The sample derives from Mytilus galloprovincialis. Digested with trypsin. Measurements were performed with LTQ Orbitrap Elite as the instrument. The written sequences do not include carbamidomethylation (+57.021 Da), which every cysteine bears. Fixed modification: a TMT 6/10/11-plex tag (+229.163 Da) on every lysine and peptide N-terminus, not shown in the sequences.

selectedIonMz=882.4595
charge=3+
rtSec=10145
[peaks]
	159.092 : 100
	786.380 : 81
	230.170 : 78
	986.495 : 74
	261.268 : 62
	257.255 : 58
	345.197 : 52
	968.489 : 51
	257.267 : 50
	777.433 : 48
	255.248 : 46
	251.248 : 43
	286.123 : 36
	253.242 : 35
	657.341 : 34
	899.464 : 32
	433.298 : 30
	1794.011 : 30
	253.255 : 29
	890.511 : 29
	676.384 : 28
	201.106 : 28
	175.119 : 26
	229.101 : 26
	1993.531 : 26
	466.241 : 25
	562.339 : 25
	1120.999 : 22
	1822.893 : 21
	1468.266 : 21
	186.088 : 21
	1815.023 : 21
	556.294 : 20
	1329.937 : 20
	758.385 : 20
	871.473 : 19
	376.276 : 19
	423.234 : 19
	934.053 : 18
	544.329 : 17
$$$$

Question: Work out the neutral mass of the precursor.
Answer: The calculation (m/z − 1.00728) × 3 returns 2644.357 Da.

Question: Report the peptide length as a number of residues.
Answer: Residue count: 20.

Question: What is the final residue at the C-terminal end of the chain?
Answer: Lysine, i.e. K.

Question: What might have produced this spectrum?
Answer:
1) DPNTELSWPMGLGQLTNEGK - 0.99

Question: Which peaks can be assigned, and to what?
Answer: 376.28 [y1] | 433.30 [y2] | 562.34 [y3] | 676.38 [y4] | 777.43 [y5] | 890.51 [y6] | 345.20 [b1] | 556.29 [b3] | 657.34 [b4] | 786.38 [b5] | 899.46 [b6] | 986.50 [b7] | 544.33 [y3-18] | 968.49 [b7-18] | 758.39 [a5] | 871.47 [a6] | 186.09 [internal-GQ] | 201.11 [internal-PM-28] | 229.10 [internal-PM] | 286.12 [internal-PMG] | 159.09 [W immonium] | 230.17 [intact tag]